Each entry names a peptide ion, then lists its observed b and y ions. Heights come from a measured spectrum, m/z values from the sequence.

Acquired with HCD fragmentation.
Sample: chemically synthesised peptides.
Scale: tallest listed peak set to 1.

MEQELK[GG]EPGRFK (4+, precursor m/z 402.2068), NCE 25
147.11 (0.120) "y1"
254.16 (0.030) "y4^2"
261.09 (0.210) "b2"
294.18 (0.090) "y2"
302.68 (0.880) "y5^2"
325.85 (0.040) "y7^3"
363.55 (0.090) "y8^3"
367.20 (0.120) "y6^2"
389.15 (0.130) "b3"
438.22 (0.100) "b10^3"
449.25 (0.070) "y10^3"
488.27 (0.630) "y7^2"
492.26 (0.110) "y11^3"
507.30 (0.130) "y4"
518.19 (0.220) "b4"
544.81 (0.290) "y8^2"
604.36 (1.000) "y5"
609.34 (0.300) "y9^2"
631.28 (0.080) "b5"
673.36 (0.060) "y10^2"
733.40 (0.170) "y6"

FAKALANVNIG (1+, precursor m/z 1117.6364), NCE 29
347.21 (0.170) "b3"
402.23 (0.070) "y4"
418.24 (0.400) "b4"
531.33 (0.530) "b5"
602.37 (0.770) "b6"
716.41 (0.340) "b7"
815.48 (1.000) "b8"
899.53 (0.130) "y9"
929.52 (0.490) "b9"
1042.60 (0.980) "b10"

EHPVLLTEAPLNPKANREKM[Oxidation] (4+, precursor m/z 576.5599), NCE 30
267.11 (0.208) "b2"
294.15 (0.038) "y2"
395.73 (0.019) "b7^2"
438.57 (0.189) "y11^3"
462.25 (0.057) "y12^3"
463.23 (0.094) "b4"
495.26 (0.094) "y8^2"
495.77 (0.038) "b9^2"
538.95 (0.038) "y14^3"
544.29 (0.038) "b10^2"
552.28 (0.132) "y9^2"
576.31 (1.000) "b5"
608.83 (0.094) "y10^2"
657.35 (0.717) "y11^2"
657.86 (0.509) "b12^2"
679.71 (0.038) "y18^3"
689.40 (0.189) "b6"
692.87 (0.358) "y12^2"
725.40 (0.094) "y19^3"
757.39 (0.245) "y13^2"
764.37 (0.057) "y6"
790.45 (0.057) "b7"
807.92 (0.245) "y14^2"
919.49 (0.057) "b8"
921.00 (0.038) "y16^2"
989.52 (0.094) "y8"
990.53 (0.076) "b9"

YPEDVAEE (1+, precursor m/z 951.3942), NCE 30
148.06 (0.040) "y1"
261.12 (0.270) "b2"
277.10 (0.040) "y2"
348.14 (0.040) "y3"
390.17 (0.230) "b3"
447.21 (0.160) "y4"
505.19 (1.000) "b4"
604.26 (0.470) "b5"
675.30 (0.240) "b6"
788.33 (0.180) "y7"
804.34 (0.210) "b7"

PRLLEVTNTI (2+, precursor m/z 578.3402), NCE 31
132.10 (0.170) "y1"
233.15 (0.350) "y2"
254.16 (0.140) "b2"
305.19 (0.130) "b5^2"
354.72 (0.120) "b6^2"
367.25 (0.040) "b3"
405.25 (0.060) "b7^2"
462.27 (0.140) "b8^2"
480.33 (0.150) "b4"
512.79 (0.160) "b9^2"
609.37 (0.920) "b5"
708.44 (0.890) "b6"
809.49 (0.580) "b7"
923.53 (1.000) "b8"
1024.58 (0.150) "b9"

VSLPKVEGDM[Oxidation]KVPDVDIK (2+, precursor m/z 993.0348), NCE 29
147.11 (0.090) "y1"
187.11 (0.050) "b2"
260.20 (0.310) "y2"
375.22 (0.190) "y3"
397.24 (0.020) "b4"
474.29 (0.270) "y4"
525.34 (0.040) "b5"
624.41 (0.250) "b6"
650.35 (0.050) "b12^2"
686.37 (1.000) "y6"
730.87 (0.020) "y13^2"
753.45 (0.140) "b7"
756.39 (0.040) "b14^2"
785.44 (0.130) "y7"
794.92 (0.030) "y14^2"
805.93 (0.050) "b15^2"
810.47 (0.020) "b8"
843.44 (0.970) "y15^2"
863.44 (0.310) "b16^2"
899.98 (0.130) "y16^2"
913.54 (0.040) "y8"
919.98 (0.170) "b17^2"
925.50 (0.170) "b9"
943.50 (0.060) "y17^2"
1060.57 (0.140) "y9"
1072.53 (0.020) "b10"
1175.60 (0.040) "y10"
1200.63 (0.110) "b11"
1232.62 (0.120) "y11"
1299.70 (0.280) "b12"
1361.66 (0.160) "y12"
1396.75 (0.030) "b13"
1460.73 (0.090) "y13"
1511.78 (0.050) "b14"
1588.83 (0.030) "y14"
1610.85 (0.030) "b15"
1685.88 (0.050) "y15"
1725.87 (0.060) "b16"

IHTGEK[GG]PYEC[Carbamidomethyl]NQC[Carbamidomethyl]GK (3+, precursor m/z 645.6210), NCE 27
147.11 (0.030) "y1"
204.13 (0.140) "y2"
251.15 (0.920) "b2"
352.20 (0.170) "b3"
364.16 (0.190) "y3"
383.65 (0.070) "y6^2"
390.70 (0.170) "b6^2"
448.17 (0.040) "y7^2"
492.22 (0.080) "y4"
520.76 (0.120) "b8^2"
538.26 (0.130) "b5"
578.23 (0.630) "y9^2"
585.28 (0.130) "b9^2"
606.27 (0.160) "y5"
699.30 (0.240) "y10^2"
766.30 (0.700) "y6"
780.40 (0.340) "b6"
786.35 (0.120) "b12^2"
792.33 (0.220) "y12^2"
842.86 (1.000) "y13^2"
866.36 (0.050) "b13^2"
895.34 (0.650) "y7"
911.39 (0.110) "y14^2"
1058.40 (0.280) "y8"
1155.46 (0.990) "y9"

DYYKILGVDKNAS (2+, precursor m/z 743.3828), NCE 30
177.09 (0.057) "y2"
279.10 (0.914) "b2"
291.13 (0.143) "y3"
419.22 (0.343) "y4"
442.16 (0.543) "b3"
522.81 (0.257) "y10^2"
534.25 (0.457) "y5"
570.26 (0.286) "b4"
598.32 (0.029) "b10^2"
604.34 (0.286) "y11^2"
633.32 (0.143) "y6"
655.34 (0.571) "b11^2"
683.34 (1.000) "b5"
685.87 (0.171) "y12^2"
690.34 (0.886) "y7"
690.86 (0.457) "b12^2"
796.42 (0.571) "b6"
803.43 (0.800) "y8"
853.45 (0.114) "b7"
916.51 (0.514) "y9"
952.51 (0.229) "b8"
1044.60 (0.229) "y10"
1067.54 (0.257) "b9"
1195.64 (0.143) "b10"
1207.67 (0.086) "y11"

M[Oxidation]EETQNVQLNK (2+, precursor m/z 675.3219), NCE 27
147.11 (0.280) "y1"
261.16 (0.860) "y2"
277.09 (1.000) "b2"
374.24 (0.720) "y3"
406.13 (0.840) "b3"
422.24 (0.010) "y7^2"
472.76 (0.040) "y8^2"
502.30 (0.840) "y4"
507.18 (0.230) "b4"
537.28 (0.010) "y9^2"
601.37 (0.290) "y5"
635.23 (0.090) "b5"
715.41 (0.560) "y6"
749.28 (0.140) "b6"
843.47 (0.370) "y7"
848.35 (0.270) "b7"
944.52 (0.810) "y8"
976.40 (0.090) "b8"
1073.56 (0.650) "y9"
1089.49 (0.070) "b9"
1202.60 (0.120) "y10"

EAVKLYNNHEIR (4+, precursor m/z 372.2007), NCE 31
175.12 (0.524) "y1"
277.66 (0.148) "y4^2"
288.20 (1.000) "y2"
334.68 (0.115) "y5^2"
391.70 (0.262) "y6^2"
396.22 (0.148) "y9^3"
409.72 (0.853) "b7^2"
417.25 (0.344) "y3"
429.24 (0.049) "y10^3"
473.23 (0.410) "y7^2"
529.77 (0.377) "y8^2"
554.30 (0.164) "y4"
593.82 (0.131) "y9^2"
668.35 (0.098) "y5"
782.39 (0.131) "y6"
818.44 (0.312) "b7"
945.45 (0.066) "y7"
1058.54 (0.016) "y8"

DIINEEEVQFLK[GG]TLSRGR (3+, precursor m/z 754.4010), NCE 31
175.12 (0.020) "y1"
229.12 (0.410) "b2"
342.20 (0.070) "b3"
456.25 (0.020) "b4"
466.28 (0.020) "y7^2"
522.82 (0.020) "y8^2"
585.29 (0.020) "b5"
596.35 (0.030) "y9^2"
660.38 (0.090) "y10^2"
709.91 (0.110) "y11^2"
774.44 (0.170) "y12^2"
838.96 (0.380) "y13^2"
903.48 (0.450) "y14^2"
960.50 (1.000) "y15^2"
1017.04 (0.520) "y16^2"

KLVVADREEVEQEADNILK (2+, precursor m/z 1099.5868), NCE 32
147.11 (0.215) "y1"
242.19 (0.129) "b2"
260.20 (0.516) "y2"
341.25 (0.151) "b3"
373.28 (0.118) "y3"
440.32 (0.140) "b4"
487.32 (0.559) "y4"
511.36 (0.065) "b5"
602.35 (0.172) "y5"
626.39 (0.215) "b6"
673.39 (0.215) "y6"
698.88 (0.140) "b12^2"
763.40 (0.290) "b13^2"
798.92 (0.258) "b14^2"
856.43 (0.634) "b15^2"
913.45 (1.000) "b16^2"
929.46 (0.065) "y16^2"
930.49 (0.097) "y8"
969.99 (0.677) "b17^2"
979.00 (0.075) "y17^2"
1026.53 (0.269) "b18^2"
1035.54 (0.140) "y18^2"
1040.57 (0.269) "b9"
1059.53 (0.108) "y9"
1139.64 (0.247) "b10"
1268.68 (0.387) "b11"
1396.74 (0.172) "b12"
1525.79 (0.226) "b13"
1572.79 (0.065) "y13"
1596.82 (0.129) "b14"
1711.85 (0.323) "b15"
1825.89 (0.129) "b16"
1938.98 (0.054) "b17"

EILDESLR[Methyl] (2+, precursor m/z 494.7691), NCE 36
189.13 (0.280) "y1"
243.13 (0.160) "b2"
302.22 (0.070) "y2"
389.25 (0.340) "y3"
518.29 (0.680) "y4"
633.32 (1.000) "y5"
746.40 (0.760) "y6"
859.49 (0.010) "y7"